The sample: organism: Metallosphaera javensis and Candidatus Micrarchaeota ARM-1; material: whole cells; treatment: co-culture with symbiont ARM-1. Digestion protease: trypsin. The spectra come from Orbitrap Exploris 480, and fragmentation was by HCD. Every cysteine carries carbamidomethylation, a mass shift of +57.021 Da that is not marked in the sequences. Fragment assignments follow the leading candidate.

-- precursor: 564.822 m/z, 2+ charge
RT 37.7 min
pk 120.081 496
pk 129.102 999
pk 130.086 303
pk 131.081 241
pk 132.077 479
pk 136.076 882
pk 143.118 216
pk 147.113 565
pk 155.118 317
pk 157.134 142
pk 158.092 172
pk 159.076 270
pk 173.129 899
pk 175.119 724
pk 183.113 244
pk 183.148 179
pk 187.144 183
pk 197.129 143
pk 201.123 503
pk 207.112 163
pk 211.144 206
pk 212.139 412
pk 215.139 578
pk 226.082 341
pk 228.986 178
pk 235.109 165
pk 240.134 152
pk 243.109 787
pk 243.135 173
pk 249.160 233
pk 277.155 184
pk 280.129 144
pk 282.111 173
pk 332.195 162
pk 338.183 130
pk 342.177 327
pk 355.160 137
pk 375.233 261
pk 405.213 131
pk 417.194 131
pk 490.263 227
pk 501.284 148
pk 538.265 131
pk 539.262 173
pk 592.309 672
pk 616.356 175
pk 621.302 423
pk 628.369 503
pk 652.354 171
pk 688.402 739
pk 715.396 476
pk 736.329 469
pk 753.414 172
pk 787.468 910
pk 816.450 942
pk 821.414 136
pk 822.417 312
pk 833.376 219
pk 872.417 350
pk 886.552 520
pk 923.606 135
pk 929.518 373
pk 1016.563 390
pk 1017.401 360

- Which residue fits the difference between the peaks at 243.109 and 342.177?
  The spacing comes out at 99.068. That corresponds to valine (V), residue mass 99.068.

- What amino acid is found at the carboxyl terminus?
  Arginine, written R.

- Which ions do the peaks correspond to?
  175.119 -> y1; 405.213 -> y3; 688.402 -> y6; 787.468 -> y7; 243.109 -> b2; 342.177 -> b3; 158.092 -> y1-NH3; 226.082 -> b2-NH3

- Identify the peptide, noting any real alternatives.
  NQVVGIITER
Conf.: confident, 98%
Alternative assignments: nothing close

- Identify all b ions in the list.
  b2 and b3.